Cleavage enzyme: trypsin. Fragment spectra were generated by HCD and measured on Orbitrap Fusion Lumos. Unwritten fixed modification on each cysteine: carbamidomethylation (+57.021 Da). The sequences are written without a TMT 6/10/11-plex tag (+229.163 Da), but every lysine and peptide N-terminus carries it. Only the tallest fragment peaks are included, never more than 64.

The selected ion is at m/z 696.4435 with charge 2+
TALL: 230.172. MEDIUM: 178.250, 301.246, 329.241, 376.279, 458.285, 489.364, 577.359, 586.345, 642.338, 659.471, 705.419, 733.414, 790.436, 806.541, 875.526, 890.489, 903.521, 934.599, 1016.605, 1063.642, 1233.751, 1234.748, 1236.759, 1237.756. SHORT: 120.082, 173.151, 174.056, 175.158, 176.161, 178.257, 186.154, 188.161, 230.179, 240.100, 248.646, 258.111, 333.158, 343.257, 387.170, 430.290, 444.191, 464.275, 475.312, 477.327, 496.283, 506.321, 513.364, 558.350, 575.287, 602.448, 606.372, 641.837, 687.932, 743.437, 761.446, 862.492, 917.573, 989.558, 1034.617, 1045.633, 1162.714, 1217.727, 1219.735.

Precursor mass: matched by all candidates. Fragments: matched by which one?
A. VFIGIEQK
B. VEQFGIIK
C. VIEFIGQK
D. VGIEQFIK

Candidate B, VEQFGIIK. b and y ion matches: 4 for A, 14 for B, 4 for C and 6 for D.

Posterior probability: 0.99
Fragment assignments:
  230.172 whole tag
  376.279 y1
  790.436 b5
  458.285 b2
  903.521 b6
  586.345 b3
  301.246 a1
  489.364 y2
  659.471 y4
  329.241 b1
  806.541 y5
  875.526 a6
  1063.642 y7
  733.414 b4
  1016.605 b7
  934.599 y6
  705.419 a4
  558.350 a3
  430.290 a2
  120.082 F immonium
  917.573 y6-NH3
  602.448 y3
  240.100 int. EQ-H2O
  258.111 int. EQ
  1045.633 y7-H2O
  333.158 int. QFG
  687.932 precursor-NH3^2